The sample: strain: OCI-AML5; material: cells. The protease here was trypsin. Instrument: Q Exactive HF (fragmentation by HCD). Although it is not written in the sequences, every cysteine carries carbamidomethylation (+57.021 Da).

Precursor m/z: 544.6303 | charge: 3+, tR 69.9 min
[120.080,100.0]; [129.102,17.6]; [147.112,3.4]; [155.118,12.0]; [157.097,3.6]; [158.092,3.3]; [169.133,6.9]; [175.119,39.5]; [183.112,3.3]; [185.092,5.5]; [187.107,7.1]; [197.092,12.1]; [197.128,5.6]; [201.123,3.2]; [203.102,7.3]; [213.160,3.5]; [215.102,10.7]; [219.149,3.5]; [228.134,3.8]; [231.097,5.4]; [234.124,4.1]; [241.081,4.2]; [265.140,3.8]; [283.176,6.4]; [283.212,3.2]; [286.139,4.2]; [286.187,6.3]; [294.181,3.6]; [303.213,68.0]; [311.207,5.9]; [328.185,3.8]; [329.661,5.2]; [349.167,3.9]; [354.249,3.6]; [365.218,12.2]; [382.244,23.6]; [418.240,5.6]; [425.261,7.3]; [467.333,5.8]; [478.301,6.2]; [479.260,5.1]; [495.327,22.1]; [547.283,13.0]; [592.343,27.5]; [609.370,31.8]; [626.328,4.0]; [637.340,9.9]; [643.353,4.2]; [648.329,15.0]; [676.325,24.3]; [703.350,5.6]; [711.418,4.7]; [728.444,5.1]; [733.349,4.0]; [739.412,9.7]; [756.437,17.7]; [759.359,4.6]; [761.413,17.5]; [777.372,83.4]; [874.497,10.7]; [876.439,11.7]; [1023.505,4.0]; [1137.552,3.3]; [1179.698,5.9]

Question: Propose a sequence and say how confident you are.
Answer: [+26.0157]-KGVAINFVTEEDKR
Estimated confidence: 0.90

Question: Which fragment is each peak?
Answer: 120.080 (F immonium), 129.102 (GV-CO internal), 155.118 (b1), 157.097 (GV internal), 158.092 (y1-NH3), 175.119 (y1), 183.112 (b4-NH3^2), 201.123 (VT internal), 203.102 (TE-CO internal), 228.134 (IN internal), 231.097 (TE internal), 265.140 (y4-H2O^2), 283.212 (a3), 286.187 (y2-NH3), 294.181 (b3-NH3), 303.213 (y2), 311.207 (b3), 329.661 (y5-H2O^2), 354.249 (a4), 365.218 (b4-NH3), 382.244 (b4), 418.240 (y3), 467.333 (a5), 478.301 (b5-NH3), 495.327 (b5), 547.283 (y4), 592.343 (b6-NH3), 609.370 (b6), 676.325 (y5), 728.444 (a7), 739.412 (b7-NH3), 756.437 (b7), 759.359 (y6-H2O), 777.372 (y6), 876.439 (y7), 1023.505 (y8), 1137.552 (y9)

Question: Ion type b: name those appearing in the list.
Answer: b1, b3, b4, b5, b6 and b7.

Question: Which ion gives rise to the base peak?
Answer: m/z 120.080 is assigned as F immonium, that is, the immonium ion of phenylalanine.